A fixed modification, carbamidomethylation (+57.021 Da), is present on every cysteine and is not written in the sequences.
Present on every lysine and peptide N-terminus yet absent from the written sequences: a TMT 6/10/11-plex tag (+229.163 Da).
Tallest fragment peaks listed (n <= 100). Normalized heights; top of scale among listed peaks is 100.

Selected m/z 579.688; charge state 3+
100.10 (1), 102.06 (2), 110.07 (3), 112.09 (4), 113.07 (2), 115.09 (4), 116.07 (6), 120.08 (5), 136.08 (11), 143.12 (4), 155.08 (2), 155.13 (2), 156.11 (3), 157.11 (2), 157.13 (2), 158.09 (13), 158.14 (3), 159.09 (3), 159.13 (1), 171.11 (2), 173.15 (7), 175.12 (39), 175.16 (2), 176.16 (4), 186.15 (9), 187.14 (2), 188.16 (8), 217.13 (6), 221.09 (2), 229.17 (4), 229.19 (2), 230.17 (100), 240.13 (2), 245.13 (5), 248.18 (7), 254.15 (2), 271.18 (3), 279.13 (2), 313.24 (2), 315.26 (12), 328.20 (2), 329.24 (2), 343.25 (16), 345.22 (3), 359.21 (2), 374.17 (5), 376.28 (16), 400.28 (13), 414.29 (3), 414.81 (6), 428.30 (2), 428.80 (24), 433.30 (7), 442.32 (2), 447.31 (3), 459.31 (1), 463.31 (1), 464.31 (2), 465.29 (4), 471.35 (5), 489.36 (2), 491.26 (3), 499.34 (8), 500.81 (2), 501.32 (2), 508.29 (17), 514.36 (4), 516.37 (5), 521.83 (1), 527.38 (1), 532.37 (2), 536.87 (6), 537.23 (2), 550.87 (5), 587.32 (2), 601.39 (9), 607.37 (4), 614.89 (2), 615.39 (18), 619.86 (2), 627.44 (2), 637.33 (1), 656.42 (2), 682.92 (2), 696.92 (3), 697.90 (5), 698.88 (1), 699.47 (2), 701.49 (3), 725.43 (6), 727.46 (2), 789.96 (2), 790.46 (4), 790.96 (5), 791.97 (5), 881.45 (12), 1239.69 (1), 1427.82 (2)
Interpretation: LGVKPFEYGLR
Confidence: 99%
Other possibilities: -
Molecular formula: C77[13C]8H135N17[15N]2O19
From protein: 60S acidic ribosomal protein P0 (EMIHUDRAFT_456254, R1D864)
Position in protein: 179-189
Measured neutral mass: 1736.042 Da
Peaks accounted for:
m/z 102.06: immonium E
m/z 112.09: immonium R-NH3
m/z 120.08: immonium F
m/z 136.08: immonium Y
m/z 157.11: y1-H2O
m/z 158.09: y1-NH3
m/z 175.12: y1
m/z 230.17: cleaved tag
m/z 271.18: y2-NH3
m/z 315.26: a1
m/z 328.20: y3-NH3
m/z 343.25: b1
m/z 345.22: y3
m/z 374.17: int PFE
m/z 400.28: b2
m/z 428.80: b4++
m/z 471.35: a3
m/z 491.26: y4-NH3
m/z 499.34: b3
m/z 508.29: y4
m/z 514.36: int GVK
m/z 537.23: int PFEY
m/z 550.87: b6++
m/z 615.39: b7++
m/z 619.86: y8++
m/z 637.33: y5
m/z 696.92: b8++
m/z 697.90: y10++
m/z 725.43: b9++
m/z 881.45: y7

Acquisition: The sample originates from Emiliania huxleyi. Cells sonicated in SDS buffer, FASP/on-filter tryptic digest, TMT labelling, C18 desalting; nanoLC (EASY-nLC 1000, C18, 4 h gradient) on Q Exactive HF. Peptides were produced with trypsin as the protease. Run on Q Exactive HF, fragmented with HCD.